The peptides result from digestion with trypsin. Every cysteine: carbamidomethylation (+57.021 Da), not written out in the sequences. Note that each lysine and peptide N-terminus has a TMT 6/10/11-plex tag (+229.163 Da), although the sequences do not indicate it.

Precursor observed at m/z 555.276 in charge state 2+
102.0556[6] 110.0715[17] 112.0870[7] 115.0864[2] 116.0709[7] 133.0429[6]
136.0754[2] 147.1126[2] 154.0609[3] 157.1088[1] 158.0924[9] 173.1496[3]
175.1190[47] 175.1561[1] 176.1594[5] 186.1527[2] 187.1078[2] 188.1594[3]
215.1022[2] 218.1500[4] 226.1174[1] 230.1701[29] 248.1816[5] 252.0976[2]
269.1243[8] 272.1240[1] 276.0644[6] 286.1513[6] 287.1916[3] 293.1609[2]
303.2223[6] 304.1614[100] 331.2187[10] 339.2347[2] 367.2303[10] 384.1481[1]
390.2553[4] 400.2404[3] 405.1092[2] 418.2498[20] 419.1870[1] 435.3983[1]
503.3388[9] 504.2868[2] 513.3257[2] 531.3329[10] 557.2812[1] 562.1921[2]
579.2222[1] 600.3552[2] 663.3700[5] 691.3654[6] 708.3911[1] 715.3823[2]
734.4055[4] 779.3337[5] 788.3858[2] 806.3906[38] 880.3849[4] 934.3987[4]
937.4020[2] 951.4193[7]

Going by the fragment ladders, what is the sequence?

Precursor m/z 555.276 at 2+ works out to 1108.537 Da neutral mass.

From a start of water plus a proton (19.018), the y ions read from the C-terminal end:
y1 175.1190: +156.1012 = R
y2 304.1614: +129.0424 = E
y3 419.1870: +115.0256 = D
y4 579.2222: +160.0352 = C(+57.02)
y6 779.3337: +200.1115 = a mass that would fit L/I + S, or T + V
Delta mass, final y ion to intact peptide (MH+): 330.21 = T with the terminal +229.16

b ions, from the N-terminus, starting at a proton (1.007):
b1 331.2187: +330.2114 = T with the terminal +229.16
b2 418.2498: +87.0311 = S
b3 531.3329: +113.0831 = L/I
b4 691.3654: +160.0325 = C(+57.02)
b5 806.3906: +115.0252 = D
Interval from the last b ion to the full peptide (MH+ less H2O): 285.14 = a mass that would fit E + R, or V + W

Match = TSICDER, mass (calc.) = 1108.539 Da. These steps cannot tell L from I.

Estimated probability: 99%
Peak assignments: 175.1190 y(1) +R; 304.1614 y(2) +E; 419.1870 y(3) +D; 579.2222 y(4) +C; 779.3337 y(6) +SI; 331.2187 b(1) +T; 418.2498 b(2) +S; 531.3329 b(3) +I; 691.3654 b(4) +C; 806.3906 b(5) +D; 157.1088 y(1)-18; 158.0924 y(1)-17; 286.1513 y(2)-18; 562.1921 y(4)-17; 400.2404 b(2)-18; 513.3257 b(3)-18; 788.3858 b(5)-18; 303.2223 a(1); 390.2553 a(2); 503.3388 a(3); 663.3700 a(4); 276.0644 int CD; 405.1092 int CDE; 102.0556 Imm-E; 112.0870 Imm-R-17; 133.0429 Imm-C(cam); 230.1701 intact tag